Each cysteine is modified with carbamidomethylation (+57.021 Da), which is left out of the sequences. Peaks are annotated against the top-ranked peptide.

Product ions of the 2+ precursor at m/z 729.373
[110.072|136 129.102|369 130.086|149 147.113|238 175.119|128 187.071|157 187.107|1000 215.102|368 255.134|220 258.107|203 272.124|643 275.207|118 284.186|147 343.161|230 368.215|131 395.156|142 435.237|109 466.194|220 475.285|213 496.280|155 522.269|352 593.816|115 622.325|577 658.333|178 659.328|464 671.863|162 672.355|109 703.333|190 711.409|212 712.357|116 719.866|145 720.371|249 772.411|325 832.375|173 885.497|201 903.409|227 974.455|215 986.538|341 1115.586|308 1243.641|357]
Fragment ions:
y(1)	147.113
y(2)	275.207
y(3)	435.237
y(4)	522.269
y(5)	659.328
y(6)	772.411
y(7)	885.497
y(8)	986.538
y(9)	1115.586
y(10)++	593.816
y(11)	1243.641
y(11)++	622.325
y(12)++	671.863
b(2)	215.102
b(3)	272.124
b(4)	343.161
y(1)-H2O	129.102
y(1)-NH3	130.086
a(2)	187.107
p-H2O++	720.371
internal GAE	258.107
imm H	110.072
Assignment: DVGAETLLHSCKK, 99%
Mods: only the fixed ones
Monoisotopic mass: 1456.7344 Da
Matched intensity: 69%
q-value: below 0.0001
Observed mass: 1456.731 Da
Residues the ladder does not order: none

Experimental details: Origin (species): Mus musculus. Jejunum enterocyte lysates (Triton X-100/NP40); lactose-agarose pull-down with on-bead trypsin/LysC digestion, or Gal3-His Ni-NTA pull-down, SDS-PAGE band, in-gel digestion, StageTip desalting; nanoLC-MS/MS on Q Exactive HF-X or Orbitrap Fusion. Experimental condition: strain: C57BL/6; material: jejunum enterocytes. Digestion protease: trypsin. The spectra were recorded with HCD fragmentation.